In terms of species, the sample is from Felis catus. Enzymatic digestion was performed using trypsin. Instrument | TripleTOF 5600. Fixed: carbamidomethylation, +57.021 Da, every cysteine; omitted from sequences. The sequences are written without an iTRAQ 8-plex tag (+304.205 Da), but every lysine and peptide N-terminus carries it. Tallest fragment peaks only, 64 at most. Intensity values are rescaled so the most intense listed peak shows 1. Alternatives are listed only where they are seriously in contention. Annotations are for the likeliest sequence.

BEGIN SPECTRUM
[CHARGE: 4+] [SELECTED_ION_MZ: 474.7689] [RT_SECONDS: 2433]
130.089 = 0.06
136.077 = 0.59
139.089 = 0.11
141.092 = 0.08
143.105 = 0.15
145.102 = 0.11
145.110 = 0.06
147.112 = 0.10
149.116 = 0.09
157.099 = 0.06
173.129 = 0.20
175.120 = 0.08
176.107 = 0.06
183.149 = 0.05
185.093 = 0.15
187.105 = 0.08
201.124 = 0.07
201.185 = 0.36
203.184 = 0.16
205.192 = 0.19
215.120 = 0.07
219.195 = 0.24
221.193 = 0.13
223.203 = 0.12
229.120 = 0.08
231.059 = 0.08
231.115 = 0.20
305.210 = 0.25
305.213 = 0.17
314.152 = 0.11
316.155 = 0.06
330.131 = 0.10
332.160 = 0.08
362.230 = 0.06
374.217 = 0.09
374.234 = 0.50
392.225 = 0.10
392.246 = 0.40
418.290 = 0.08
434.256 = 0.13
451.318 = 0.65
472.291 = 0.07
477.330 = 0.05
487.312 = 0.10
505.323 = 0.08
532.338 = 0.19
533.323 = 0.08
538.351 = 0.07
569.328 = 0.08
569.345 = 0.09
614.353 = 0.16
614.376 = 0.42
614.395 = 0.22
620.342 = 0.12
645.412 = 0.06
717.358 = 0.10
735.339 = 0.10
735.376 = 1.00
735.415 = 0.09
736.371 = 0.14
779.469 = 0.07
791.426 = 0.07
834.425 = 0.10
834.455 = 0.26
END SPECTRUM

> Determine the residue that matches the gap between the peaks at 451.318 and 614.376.
Here the gap is 163.058, a match for tyrosine (Y) with its residue mass of 163.063.

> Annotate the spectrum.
{"136.077": "imm. Y", "305.210": "whole tag", "330.131": "int DDV", "392.246": "b1", "451.318": "y1", "477.330": "a2", "487.312": "b2-H2O", "505.323": "b2", "614.376": "y2", "717.358": "b4-H2O", "735.376": "b4", "834.455": "b5"}

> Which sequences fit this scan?
SLDDVFTTVYK
Reliability: almost certain

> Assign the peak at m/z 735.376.
The signal at m/z 735.376 is annotated b4: the first 4 residues (SLDD), charge 1+.